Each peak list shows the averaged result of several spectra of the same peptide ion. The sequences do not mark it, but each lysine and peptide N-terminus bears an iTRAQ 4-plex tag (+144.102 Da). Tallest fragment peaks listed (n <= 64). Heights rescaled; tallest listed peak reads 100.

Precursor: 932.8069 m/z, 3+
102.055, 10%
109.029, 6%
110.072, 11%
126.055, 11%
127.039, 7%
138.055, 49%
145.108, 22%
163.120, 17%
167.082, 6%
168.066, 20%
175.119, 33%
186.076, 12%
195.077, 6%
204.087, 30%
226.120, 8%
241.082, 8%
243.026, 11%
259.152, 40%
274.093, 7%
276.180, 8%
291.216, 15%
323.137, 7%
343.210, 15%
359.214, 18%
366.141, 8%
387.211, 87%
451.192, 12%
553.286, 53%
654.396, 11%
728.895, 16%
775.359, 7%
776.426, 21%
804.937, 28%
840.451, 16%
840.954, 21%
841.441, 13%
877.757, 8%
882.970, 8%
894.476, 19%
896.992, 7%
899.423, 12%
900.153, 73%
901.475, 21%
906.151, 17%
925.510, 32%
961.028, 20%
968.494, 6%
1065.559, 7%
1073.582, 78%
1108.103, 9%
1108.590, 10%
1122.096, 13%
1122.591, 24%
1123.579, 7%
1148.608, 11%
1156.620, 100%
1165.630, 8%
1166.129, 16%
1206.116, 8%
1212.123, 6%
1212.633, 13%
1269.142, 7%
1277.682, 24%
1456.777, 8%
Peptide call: NQPS(+79.97)PQAGLAGPGPAGYGAARPTIPAR - 99%
Modifications: phosphorylation on S4 | Molecular formula: C116[13C]3H191N37[15N]O38P | Theoretical neutral mass: 2795.3990 Da | Explained intensity: 57% | Bonds covered: 12 of 26
Interpreted peaks:
102.055, 10% "unknown"
109.029, 6% "unknown"
110.072, 11% "unknown"
126.055, 11% "unknown"
127.039, 7% "unknown"
138.055, 49% "unknown"
145.108, 22% "tag ion"
163.120, 17% "unknown"
167.082, 6% "unknown"
168.066, 20% "unknown"
175.119, 33% "y_1+"
186.076, 12% "unknown"
195.077, 6% "unknown"
204.087, 30% "unknown"
226.120, 8% "internal QP"
241.082, 8% "unknown"
243.026, 11% "unknown"
259.152, 40% "b_1+"
274.093, 7% "unknown"
276.180, 8% "unknown"
291.216, 15% "unknown"
323.137, 7% "unknown"
343.210, 15% "y_3+"
359.214, 18% "a_2+"
366.141, 8% "unknown"
387.211, 87% "b_2+"
451.192, 12% "unknown"
553.286, 53% "b_4-H3PO4+"
654.396, 11% "y_6+"
728.895, 16% "unknown"
775.359, 7% "unknown"
776.426, 21% "y_16++"
804.937, 28% "y_17++"
840.451, 16% "y_18++"
840.954, 21% "y_18++ isotope"
841.441, 13% "y_18++ 2nd isotope"
877.757, 8% "unknown"
882.970, 8% "unknown"
894.476, 19% "unknown"
896.992, 7% "y_19++"
899.423, 12% "unknown"
900.153, 73% "precursor-H3PO4+++"
901.475, 21% "unknown"
906.151, 17% "unknown"
925.510, 32% "y_20++"
961.028, 20% "y_21++"
968.494, 6% "unknown"
1065.559, 7% "unknown"
1073.582, 78% "y_23++"
1108.103, 9% "y_24-H3PO4++"
1108.590, 10% "y_24-H3PO4++ isotope"
1122.096, 13% "unknown"
1122.591, 24% "unknown"
1123.579, 7% "unknown"
1148.608, 11% "unknown"
1156.620, 100% "y_25-H3PO4++"
1165.630, 8% "unknown"
1166.129, 16% "unknown"
1206.116, 8% "unknown"
1212.123, 6% "unknown"
1212.633, 13% "unknown"
1269.142, 7% "unknown"
1277.682, 24% "unknown"
1456.777, 8% "unknown"

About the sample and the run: organism=Mus musculus. MS2 fragmentation method: HCD.